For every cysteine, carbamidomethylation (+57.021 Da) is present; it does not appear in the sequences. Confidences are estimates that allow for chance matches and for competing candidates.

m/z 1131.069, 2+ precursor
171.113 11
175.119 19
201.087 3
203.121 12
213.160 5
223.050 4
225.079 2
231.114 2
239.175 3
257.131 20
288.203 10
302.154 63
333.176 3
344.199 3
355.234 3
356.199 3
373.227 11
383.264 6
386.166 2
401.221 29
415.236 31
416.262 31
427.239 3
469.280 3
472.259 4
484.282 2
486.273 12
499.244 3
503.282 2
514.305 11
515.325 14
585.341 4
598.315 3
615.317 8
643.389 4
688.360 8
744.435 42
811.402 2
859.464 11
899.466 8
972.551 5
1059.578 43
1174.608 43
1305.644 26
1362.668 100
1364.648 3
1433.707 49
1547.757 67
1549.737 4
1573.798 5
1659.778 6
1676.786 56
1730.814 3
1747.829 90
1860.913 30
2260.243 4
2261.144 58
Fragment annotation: y_1 = 175.119, y_2 = 288.203, y_3 = 416.262, y_4 = 515.325, y_5 = 643.389, y_6 = 744.435, y_7 = 859.464, y_8 = 972.551, y_9 = 1059.578, y_10 = 1174.608, y_11 = 1305.644, y_12 = 1362.668, y_13 = 1433.707, y_14 = 1547.757, y_15 = 1676.786, y_16 = 1747.829, y_17 = 1860.913, b_2 = 171.113, b_3 = 302.154, b_4 = 401.221, b_5 = 514.305, b_6 = 585.341, b_9 = 899.466, y_15-17 = 1659.778, y_16-17 = 1730.814, b_8-17 = 811.402, a_4 = 373.227, int. AE = 201.087, int. MV-28 = 203.121, int. VL = 213.160, int. MV = 231.114, int. MVL = 344.199, int. AENA = 386.166, int. AMVL = 415.236, int. QVQL = 469.280
ID: VAMVLAENAGMDSLDTQVQLR
Reliability: almost certain
Mods: none
Elemental formula: C94H161N27O33S2
Theoretical neutral mass: 2260.1192 Da
Intensity explained: 84%
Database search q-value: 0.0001
Protein: Archaeal thermosome subunit (ths2, A0A060HGQ0)
Location: 454-474

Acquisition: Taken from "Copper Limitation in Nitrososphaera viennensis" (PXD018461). The sample comes from Nitrososphaera viennensis EN76. Recorded for this sample: strain: EN76; material: cells; treatment: copper limitation (TETA chelator); time: 13 days; extract: TRIzol protein extract. Proteins were digested with trypsin. Spectra from Q Exactive Plus. Processing: isotope clusters collapsed and converted to charge 1; other peaks left as measured.